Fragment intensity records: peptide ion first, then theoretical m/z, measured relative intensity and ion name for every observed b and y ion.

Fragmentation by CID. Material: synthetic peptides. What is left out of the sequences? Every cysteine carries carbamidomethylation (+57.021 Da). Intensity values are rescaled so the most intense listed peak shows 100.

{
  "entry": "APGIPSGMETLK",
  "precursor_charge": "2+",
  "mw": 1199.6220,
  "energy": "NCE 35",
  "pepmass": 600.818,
  "Mz": [226.119, 339.203, 431.721, 565.300, 678.349, 765.381, 840.392, 862.434, 975.518, 1032.539, 1054.524],
  "rel": [8, 40, 10, 16, 2, 2, 1, 100, 1, 7, 1],
  "assignment": ["b3", "b4", "y8²⁺", "y11²⁺", "y6", "y7", "b9", "y8", "y9", "y10", "b11"]
}

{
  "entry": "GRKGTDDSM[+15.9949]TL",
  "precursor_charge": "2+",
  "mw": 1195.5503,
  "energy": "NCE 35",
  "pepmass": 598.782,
  "Mz": [233.150, 342.225, 365.678, 380.185, 399.246, 467.217, 482.711, 492.221, 500.294, 533.235, 570.272, 582.244, 615.321, 730.348, 798.319, 817.380, 855.340, 964.415, 983.435],
  "rel": [11, 7, 1, 6, 4, 21, 21, 33, 9, 59, 4, 7, 53, 100, 2, 6, 3, 17, 6],
  "assignment": ["y2", "b3", "b7²⁺", "y3", "b4", "y4", "b9²⁺", "y9²⁺", "b5", "b10²⁺", "y10²⁺", "y5", "b6", "b7", "y7", "b8", "y8", "b9", "y9"]
}

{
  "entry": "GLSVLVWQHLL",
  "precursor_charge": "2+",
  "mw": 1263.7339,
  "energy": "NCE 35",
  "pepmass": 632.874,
  "Mz": [245.186, 258.145, 357.213, 382.245, 454.771, 470.297, 504.305, 510.303, 547.821, 567.327, 569.366, 604.364, 696.383, 755.445, 795.451, 883.504, 908.535, 1007.604, 1020.562, 1094.636, 1133.647],
  "rel": [6, 4, 6, 23, 1, 16, 3, 62, 10, 29, 54, 4, 100, 15, 54, 15, 37, 5, 23, 5, 6],
  "assignment": ["y2", "b3", "b4", "y3", "y7²⁺", "b5", "y8²⁺", "y4", "y9²⁺", "b10²⁺", "b6", "y10²⁺", "y5", "b7", "y6", "b8", "y7", "y8", "b9", "y9", "b10"]
}